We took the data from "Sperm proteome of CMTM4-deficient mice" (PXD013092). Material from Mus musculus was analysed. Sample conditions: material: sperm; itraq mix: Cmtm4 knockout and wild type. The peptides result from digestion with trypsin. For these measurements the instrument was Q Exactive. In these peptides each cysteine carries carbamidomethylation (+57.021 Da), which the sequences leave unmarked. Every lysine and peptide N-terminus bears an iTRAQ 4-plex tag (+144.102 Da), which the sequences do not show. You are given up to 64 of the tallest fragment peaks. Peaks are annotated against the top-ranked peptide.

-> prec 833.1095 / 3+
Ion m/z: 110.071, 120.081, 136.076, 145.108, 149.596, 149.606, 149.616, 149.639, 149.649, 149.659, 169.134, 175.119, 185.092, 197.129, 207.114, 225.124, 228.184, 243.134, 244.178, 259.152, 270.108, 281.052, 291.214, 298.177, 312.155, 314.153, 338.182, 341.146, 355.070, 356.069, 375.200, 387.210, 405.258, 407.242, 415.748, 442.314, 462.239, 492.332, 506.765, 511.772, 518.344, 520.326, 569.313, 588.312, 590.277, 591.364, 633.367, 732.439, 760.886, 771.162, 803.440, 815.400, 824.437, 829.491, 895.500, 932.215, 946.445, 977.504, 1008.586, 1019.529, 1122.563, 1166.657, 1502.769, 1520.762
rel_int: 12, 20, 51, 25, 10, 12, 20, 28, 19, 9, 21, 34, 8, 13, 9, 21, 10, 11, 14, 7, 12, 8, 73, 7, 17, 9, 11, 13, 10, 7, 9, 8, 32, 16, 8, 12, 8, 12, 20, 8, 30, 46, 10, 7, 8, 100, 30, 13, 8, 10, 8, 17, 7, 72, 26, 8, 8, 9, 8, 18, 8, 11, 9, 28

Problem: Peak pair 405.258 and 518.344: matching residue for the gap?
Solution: The peaks are 113.086 apart, matching leucine or isoleucine (L/I) with residue mass 113.084.

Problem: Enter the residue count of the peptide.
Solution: A total of 21 residues.

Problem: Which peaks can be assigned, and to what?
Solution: {"imm. Y": 136.076, "tag ion": 145.108, "int PV-CO": 169.134, "int PV": 197.129, "b1+": 244.178, "int PDG": 270.108, "y1+": 291.214, "int SIP": 298.177, "int PVD": 312.155, "int APDG": 341.146, "y2+": 405.258, "b2+": 407.242, "a3+": 492.332, "y3+": 518.344, "b3+": 520.326, "b4+": 591.364, "y4+": 633.367, "y5+": 732.439, "b6+": 803.440, "y6+": 829.491}

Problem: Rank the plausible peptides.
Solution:
* VYLAPDGTSAEYGSIPVDINK	99%

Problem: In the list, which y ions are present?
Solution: y1, y2, y3, y4, y5 and y6.

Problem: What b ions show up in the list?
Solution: b1, b2, b3, b4 and b6.

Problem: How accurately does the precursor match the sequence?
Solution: Expected m/z 833.1070; deviation +3.0 ppm.